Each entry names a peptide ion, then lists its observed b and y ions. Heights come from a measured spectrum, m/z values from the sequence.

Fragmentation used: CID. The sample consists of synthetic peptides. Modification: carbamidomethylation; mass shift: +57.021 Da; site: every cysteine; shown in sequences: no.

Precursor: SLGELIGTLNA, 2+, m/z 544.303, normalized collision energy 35
201.12 (3) [b2]
204.10 (7) [y2]
258.14 (1) [b3]
317.18 (5) [y3]
387.19 (13) [b4]
418.23 (12) [y4]
475.25 (74) [y5]
500.27 (100) [b5]
588.34 (21) [y6]
613.36 (84) [b6]
670.38 (7) [b7]
701.42 (22) [y7]
771.42 (14) [b8]
884.51 (10) [b9]
887.48 (2) [y9]
998.55 (5) [b10]
1000.57 (2) [y10]

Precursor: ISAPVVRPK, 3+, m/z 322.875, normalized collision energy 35
147.11 (1) [y1]
201.12 (7) [b2]
244.17 (1) [y2]
250.17 (1) [y4²⁺]
272.16 (1) [b3]
299.71 (1) [y5²⁺]
348.23 (25) [y6²⁺]
362.23 (1) [b7²⁺]
369.21 (1) [b4]
383.75 (34) [y7²⁺]
400.27 (1) [y3]
410.76 (1) [b8²⁺]
427.27 (100) [y8²⁺]
468.28 (1) [b5]
499.34 (1) [y4]
567.35 (1) [b6]
598.40 (1) [y5]
695.46 (1) [y6]
723.45 (1) [b7]

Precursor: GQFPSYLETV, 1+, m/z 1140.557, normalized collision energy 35
333.16 (1) [b3]
348.18 (3) [y3]
430.21 (1) [b4]
461.26 (8) [y4]
517.24 (1) [b5]
624.32 (3) [y5]
680.30 (21) [b6]
711.36 (1) [y6]
793.39 (45) [b7]
808.41 (100) [y7]
922.43 (70) [b8]
955.48 (65) [y8]
1023.48 (59) [b9]
1083.54 (1) [y9]

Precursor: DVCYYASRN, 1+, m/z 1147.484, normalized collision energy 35
375.13 (2) [b3]
376.19 (1) [y3]
447.23 (3) [y4]
538.20 (3) [b4]
610.29 (2) [y5]
701.26 (3) [b5]
772.30 (3) [b6]
773.36 (4) [y6]
859.33 (2) [b7]
933.39 (3) [y7]
1015.43 (43) [b8]
1032.46 (100) [y8]

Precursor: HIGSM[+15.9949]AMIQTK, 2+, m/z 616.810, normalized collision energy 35
248.16 (5) [y2]
251.15 (29) [b2]
271.62 (1) [b5²⁺]
307.14 (1) [b6²⁺]
308.17 (2) [b3]
346.19 (1) [y6²⁺]
372.66 (3) [b7²⁺]
376.22 (4) [y3]
395.20 (1) [b4]
429.20 (1) [b8²⁺]
463.23 (2) [y8²⁺]
489.30 (7) [y4]
493.23 (3) [b9²⁺]
542.24 (3) [b5]
543.76 (7) [b10²⁺]
548.28 (13) [y10²⁺]
620.34 (1) [y5]
691.38 (4) [y6]
744.32 (6) [b7]
838.42 (3) [y7]
857.40 (10) [b8]
925.45 (4) [y8]
982.47 (100) [y9]
985.46 (10) [b9]
1086.51 (7) [b10]
1095.55 (10) [y10]

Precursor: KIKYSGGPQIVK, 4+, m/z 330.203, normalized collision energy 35
123.59 (1) [y2²⁺]
124.10 (1) [b3³⁺]
147.11 (7) [y1]
180.14 (4) [y3²⁺]
207.46 (1) [b5³⁺]
226.47 (4) [b6³⁺]
242.19 (5) [b2]
244.17 (3) [y4²⁺]
246.18 (36) [y2]
267.18 (1) [b4²⁺]
277.83 (3) [b8³⁺]
292.69 (3) [y5²⁺]
310.69 (6) [b5²⁺]
320.52 (100) [b9³⁺]
339.20 (1) [b6²⁺]
349.71 (1) [y7²⁺]
358.21 (11) [b10³⁺]
359.27 (76) [y3]
359.54 (76) [y10³⁺]
367.71 (52) [b7²⁺]
370.28 (1) [b3]
391.23 (4) [b11³⁺]
393.23 (2) [y8²⁺]
397.24 (2) [y11³⁺]
416.24 (14) [b8²⁺]
480.27 (44) [b9²⁺]
487.32 (2) [y4]
533.34 (1) [b4]
536.81 (2) [b10²⁺]
538.81 (1) [y10²⁺]
584.38 (1) [y5]
586.35 (1) [b11²⁺]
595.35 (1) [y11²⁺]
620.38 (1) [b5]
785.45 (1) [y8]